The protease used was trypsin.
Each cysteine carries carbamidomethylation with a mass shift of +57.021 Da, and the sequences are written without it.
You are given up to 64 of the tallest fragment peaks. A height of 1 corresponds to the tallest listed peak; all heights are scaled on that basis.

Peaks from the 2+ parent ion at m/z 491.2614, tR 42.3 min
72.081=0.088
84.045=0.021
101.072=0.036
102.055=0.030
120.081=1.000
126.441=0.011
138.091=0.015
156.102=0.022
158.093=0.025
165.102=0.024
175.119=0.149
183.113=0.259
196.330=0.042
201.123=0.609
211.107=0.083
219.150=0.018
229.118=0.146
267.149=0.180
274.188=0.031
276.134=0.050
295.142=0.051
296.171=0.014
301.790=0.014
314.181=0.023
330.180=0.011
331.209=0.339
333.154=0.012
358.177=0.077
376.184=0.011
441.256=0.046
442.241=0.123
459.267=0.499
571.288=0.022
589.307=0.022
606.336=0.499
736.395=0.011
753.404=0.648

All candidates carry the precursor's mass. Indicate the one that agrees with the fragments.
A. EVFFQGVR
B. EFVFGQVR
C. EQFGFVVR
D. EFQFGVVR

Choice A (EVFFQGVR). Match counts for b and y ions: 8 for A, 5 for B, 2 for C and 2 for D.

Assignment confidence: confident
Assignments: 72.081 V immonium, 84.045 E-H2O immonium, 101.072 Q immonium, 102.055 a1, 120.081 F immonium, 158.093 y1-NH3, 175.119 y1, 201.123 a2, 211.107 b2-H2O, 229.118 b2, 267.149 int(FF-CO), 274.188 y2, 276.134 int(FQ), 295.142 int(FF), 314.181 y3-NH3, 331.209 y3, 333.154 int(FQG), 358.177 b3-H2O, 376.184 b3, 441.256 y4-H2O, 442.241 y4-NH3, 459.267 y4, 589.307 y5-NH3, 606.336 y5, 753.404 y6